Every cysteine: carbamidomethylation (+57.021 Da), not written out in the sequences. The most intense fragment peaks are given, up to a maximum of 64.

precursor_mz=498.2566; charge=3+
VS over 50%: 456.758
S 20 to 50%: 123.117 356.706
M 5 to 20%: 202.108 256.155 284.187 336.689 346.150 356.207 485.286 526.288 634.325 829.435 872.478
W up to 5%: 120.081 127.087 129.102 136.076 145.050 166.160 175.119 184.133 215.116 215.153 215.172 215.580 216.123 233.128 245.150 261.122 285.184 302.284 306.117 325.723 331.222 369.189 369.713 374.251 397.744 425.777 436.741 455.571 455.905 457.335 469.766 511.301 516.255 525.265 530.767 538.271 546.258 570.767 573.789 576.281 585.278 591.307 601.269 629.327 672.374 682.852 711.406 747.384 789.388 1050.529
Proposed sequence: AGPSEPYVVFDRR
Match probability: 90%
Other possibilities: nothing close
Modifications: none
Formula: C67H101N19O20
Calculated monoisotopic mass: 1491.7470 Da
Share of listed intensity explained: 8%
Cleavages seen: 5 of 12
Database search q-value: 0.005
Protein: DUF1995 domain-containing protein (Esi_0006_0071, D8LQF1)
Position in protein: 396-408
Order taken from the database: A1-G2, S4-E5, P6-D11
Peaks accounted for: y10++ 634.33, y8++ 526.29, Imm-F 120.08, y1 175.12, y11+++ 13C 455.91, Imm-Y 136.08, y11++ 682.85, y11+++ 455.57, y2 331.22, y3-NH3++ 215.12

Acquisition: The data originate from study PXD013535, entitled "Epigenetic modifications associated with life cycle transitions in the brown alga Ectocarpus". Source species: Ectocarpus siliculosus. Sample details: strain: Ec32; material: histones from isolated nuclei; extract: acid-extracted histones, SDS-PAGE gel band, protease digest. Digestion: trypsin. Data were collected with HCD fragmentation on Q Exactive HF-X.